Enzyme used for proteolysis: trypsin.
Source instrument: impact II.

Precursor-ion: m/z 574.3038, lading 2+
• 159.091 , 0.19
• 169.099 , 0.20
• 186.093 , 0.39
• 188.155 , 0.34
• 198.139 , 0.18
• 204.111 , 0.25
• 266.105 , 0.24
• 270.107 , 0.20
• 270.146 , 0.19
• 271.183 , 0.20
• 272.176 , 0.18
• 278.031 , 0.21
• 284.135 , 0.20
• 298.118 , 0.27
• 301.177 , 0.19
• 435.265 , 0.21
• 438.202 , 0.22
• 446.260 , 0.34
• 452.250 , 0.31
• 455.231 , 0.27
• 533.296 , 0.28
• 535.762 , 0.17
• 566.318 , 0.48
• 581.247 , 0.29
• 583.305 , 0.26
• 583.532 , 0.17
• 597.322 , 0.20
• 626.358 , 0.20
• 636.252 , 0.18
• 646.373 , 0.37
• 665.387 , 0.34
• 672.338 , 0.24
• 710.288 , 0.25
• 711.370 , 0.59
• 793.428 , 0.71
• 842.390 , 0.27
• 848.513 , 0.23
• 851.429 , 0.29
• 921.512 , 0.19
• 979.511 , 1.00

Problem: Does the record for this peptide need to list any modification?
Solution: The answer is no.

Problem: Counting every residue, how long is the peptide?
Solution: A total of 9 residues.

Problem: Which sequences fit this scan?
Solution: APWQVMLFR - 99%

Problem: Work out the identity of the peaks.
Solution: Imm-W at 159.091, b2+ at 169.099, y3+ at 435.265, y4+ at 566.318, y5+ at 665.387, y6+ at 793.428, y7+ at 979.511

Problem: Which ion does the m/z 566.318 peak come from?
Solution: m/z 566.318 represents y4+, namely the last 4 residues (MLFR), charge 1+.

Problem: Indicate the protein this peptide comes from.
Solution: Prothrombin (F2, P18292), residues 371 to 379.

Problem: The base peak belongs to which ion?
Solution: The peak at m/z 979.511 comes from y7+, that is, the last 7 residues (WQVMLFR), charge 1+.